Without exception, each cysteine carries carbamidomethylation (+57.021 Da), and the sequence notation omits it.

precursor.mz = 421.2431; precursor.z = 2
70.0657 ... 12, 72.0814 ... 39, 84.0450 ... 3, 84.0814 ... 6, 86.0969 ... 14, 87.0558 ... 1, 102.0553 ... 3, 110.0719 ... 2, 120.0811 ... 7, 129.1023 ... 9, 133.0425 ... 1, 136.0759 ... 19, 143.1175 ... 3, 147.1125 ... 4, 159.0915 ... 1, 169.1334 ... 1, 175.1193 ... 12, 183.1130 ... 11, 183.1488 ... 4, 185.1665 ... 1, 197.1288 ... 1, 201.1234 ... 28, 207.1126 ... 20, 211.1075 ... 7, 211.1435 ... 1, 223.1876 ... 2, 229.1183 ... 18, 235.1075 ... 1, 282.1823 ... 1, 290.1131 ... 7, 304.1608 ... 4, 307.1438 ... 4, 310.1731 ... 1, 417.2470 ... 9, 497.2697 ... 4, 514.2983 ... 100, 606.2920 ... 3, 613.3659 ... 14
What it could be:
* EVVPLER (almost certain)
PTMs: none
Error: +1.3 ppm
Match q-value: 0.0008
Observed mass: 840.472 Da
Annotated peaks: y1 (175.1193) | y2 (304.1608) | y3 (417.2470) | y4 (514.2983) | y5 (613.3659) | b2 (229.1183) | y4-17 (497.2697) | b2-18 (211.1075) | b3-18 (310.1731) | a1 (102.0553) | a2 (201.1234) | int VP-28 (169.1334) | int PL-28 (183.1488) | int VP (197.1288) | int PL (211.1435) | imm P (70.0657) | imm V (72.0814) | imm E-18 (84.0450) | imm L/I (86.0969)

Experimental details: The sample analysed here came from Verticillium dahliae JR2. Sample details: strain: JR2; material: mycelium; medium: simulated xylem medium; time: 2 days; extract: GFP pull-down eluate. For digestion, trypsin was used. Spectrometer: Q Exactive HF. Where isotope peaks gave a fragment's charge, it was converted to its singly charged m/z.